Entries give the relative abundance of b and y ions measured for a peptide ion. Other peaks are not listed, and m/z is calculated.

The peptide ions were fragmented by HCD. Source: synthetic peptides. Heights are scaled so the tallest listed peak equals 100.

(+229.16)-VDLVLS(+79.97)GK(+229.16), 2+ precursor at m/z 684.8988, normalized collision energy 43
329.239	21	b1
376.276	25	y1
433.297	14	y2
444.266	100	b2
557.350	43	b3
656.418	27	b4
769.502	6	b5

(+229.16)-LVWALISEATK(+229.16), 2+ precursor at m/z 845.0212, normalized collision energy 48
343.254	100	b1
376.276	17	y1
442.323	61	b2
477.323	12	y2
548.361	11	y3
628.402	29	b3
677.403	4	y4
699.439	31	b4
764.435	9	y5
812.523	9	b5
877.519	4	y6
925.607	1	b6
990.603	2	y7
1012.639	1	b7
1061.640	2	y8
1247.720	1	y9

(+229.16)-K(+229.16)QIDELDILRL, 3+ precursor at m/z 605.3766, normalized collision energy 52
132.102	3	y1
288.203	32	y2
294.218	25	b1^2
358.247	33	b2^2
401.287	100	y3
414.789	10	b3^2
472.302	84	b4^2
514.371	39	y4
536.824	37	b5^2
587.428	8	b1
593.366	6	b6^2
629.398	13	y5
650.879	29	b7^2
715.487	4	b2
742.482	4	y6
871.525	8	y7
943.598	4	b4
986.552	5	y8
1072.640	2	b5
1099.636	2	y9
1300.751	2	b7

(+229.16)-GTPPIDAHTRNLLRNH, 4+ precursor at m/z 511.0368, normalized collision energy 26
156.077	13	y1
387.551	6	y9^3
388.239	61	b2
411.230	22	y10^3
449.573	6	y11^3
463.919	2	b11^3
485.292	9	b3
501.614	3	b12^3
509.780	2	b8^2
512.294	16	y8^2
519.618	2	y13^3
539.305	4	y4
551.969	11	y14^3
580.823	20	y9^2
616.342	28	y10^2
629.357	16	b15^3
673.855	100	y11^2
695.429	3	b5
730.397	27	y12^2
778.924	22	y13^2
810.456	12	b6
881.493	2	b7

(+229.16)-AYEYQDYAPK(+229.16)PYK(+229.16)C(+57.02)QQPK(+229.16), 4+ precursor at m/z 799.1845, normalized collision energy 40
301.207	35	b1
376.276	40	y1
464.271	27	b2
473.328	94	y2
593.313	79	b3
601.387	5	y3
623.871	4	y6^2
654.392	23	y10^3
678.071	4	y11^3
705.402	4	y7^2
732.425	9	y12^3
753.929	32	y8^2
756.377	31	b4
813.454	4	y14^3
844.440	13	b10^2
884.435	17	b5
889.476	14	y5
932.558	3	y9^2
981.084	17	y10^2
999.462	100	b6
1162.525	23	b7
1233.562	22	b8
1506.850	9	y8

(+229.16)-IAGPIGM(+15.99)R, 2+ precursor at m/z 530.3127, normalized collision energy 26
175.119	76	y1
343.254	88	b1
414.291	44	b2
471.313	24	b3
589.313	11	y5
646.334	28	y6
681.450	88	b5
717.371	100	y7
738.471	46	b6
885.507	31	b7

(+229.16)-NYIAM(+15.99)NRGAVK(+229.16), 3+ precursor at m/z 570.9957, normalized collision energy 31
344.213	22	b1
376.276	74	y1
380.256	9	y5^2
437.277	17	y6^2
475.344	48	y2
507.276	35	b2
546.313	9	y8^2
546.381	13	y3
554.792	39	b7^2
602.855	39	y9^2
603.403	100	y4
618.821	9	b9^2
620.361	48	b3
668.356	9	b10^2
684.387	26	y10^2
691.398	61	b4
838.433	17	b5

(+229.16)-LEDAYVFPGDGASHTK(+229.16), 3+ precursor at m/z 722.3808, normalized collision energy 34
307.695	17	y3^2
343.254	6	b1
351.211	14	y4^2
376.276	24	y1
386.729	4	y5^2
415.240	32	y6^2
472.297	6	b2
472.754	7	y7^2
477.323	55	y2
501.264	7	y8^2
549.791	100	y9^2
587.324	27	b3
614.382	23	y3
623.325	23	y10^2
658.361	44	b4
672.859	2	y11^2
701.414	24	y4
772.451	5	y5
789.909	2	y13^2
821.424	93	b5
829.473	15	y6
844.910	2	b14^2
895.433	1	b15^2
920.493	80	b6
944.500	5	y7
1001.521	11	y8
1067.561	41	b7
1098.574	41	y9
1245.642	5	y10
1336.662	5	b10
1464.721	2	b12
1551.753	1	b13